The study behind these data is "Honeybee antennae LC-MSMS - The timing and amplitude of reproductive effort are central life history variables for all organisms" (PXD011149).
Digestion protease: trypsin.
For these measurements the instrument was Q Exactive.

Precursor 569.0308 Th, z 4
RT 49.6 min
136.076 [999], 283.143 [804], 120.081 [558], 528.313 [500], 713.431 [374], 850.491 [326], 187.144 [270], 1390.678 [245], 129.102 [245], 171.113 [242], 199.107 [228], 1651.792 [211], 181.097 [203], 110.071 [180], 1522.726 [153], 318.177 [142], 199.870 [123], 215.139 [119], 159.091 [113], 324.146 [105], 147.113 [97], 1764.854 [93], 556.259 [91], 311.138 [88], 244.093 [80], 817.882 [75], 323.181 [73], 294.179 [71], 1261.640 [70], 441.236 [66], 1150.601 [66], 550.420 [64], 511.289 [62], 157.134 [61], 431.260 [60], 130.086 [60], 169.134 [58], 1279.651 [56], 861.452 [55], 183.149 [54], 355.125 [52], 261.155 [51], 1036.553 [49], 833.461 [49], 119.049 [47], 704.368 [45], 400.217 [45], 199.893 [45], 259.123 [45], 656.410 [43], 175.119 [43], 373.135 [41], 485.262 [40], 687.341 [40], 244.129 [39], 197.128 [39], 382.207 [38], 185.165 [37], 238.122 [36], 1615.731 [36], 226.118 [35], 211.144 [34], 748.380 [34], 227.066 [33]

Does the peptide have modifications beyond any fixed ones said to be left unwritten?
No, there is none to report.

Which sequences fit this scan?
YFPTIEDQENWHGKPLGNK, probability 0.99

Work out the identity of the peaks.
{"imm. H": 110.071, "imm. F": 120.081, "y(1)-H2O": 129.102, "y(1)-NH3": 130.086, "imm. Y": 136.076, "y(1)": 147.113, "imm. W": 159.091, "internal LG": 171.113, "internal PT-H2O": 181.097, "internal PL-CO": 183.149, "internal TI-CO": 187.144, "internal TI-H2O": 197.128, "internal PT": 199.107, "internal PL": 211.144, "internal TI": 215.139, "internal DQ": 244.093, "y(2)-NH3": 244.129, "y(2)": 261.155, "a(2)": 283.143, "b(2)": 311.138, "y(3)": 318.177, "internal HGK": 323.181, "internal WH": 324.146, "internal EDQ-H2O": 355.125, "internal EDQ": 373.135, "internal PLGN": 382.207, "y(4)": 431.260, "internal PTIE": 441.236, "y(5)-NH3": 511.289, "y(5)": 528.313, "internal PTIED": 556.259, "y(6)": 656.410, "y(12)++": 704.368, "y(7)": 713.431, "y(14)-NH3++": 817.882, "y(8)-NH3": 833.461, "y(8)": 850.491, "y(9)": 1036.553, "y(10)": 1150.601, "y(11)-H2O": 1261.640, "y(11)": 1279.651, "y(12)-NH3": 1390.678, "y(13)": 1522.726, "y(14)": 1651.792, "y(15)": 1764.854}

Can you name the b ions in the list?
b2.

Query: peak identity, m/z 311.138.
The peak at m/z 311.138 belongs to b(2), i.e. the first 2 residues (YF), charge 1+.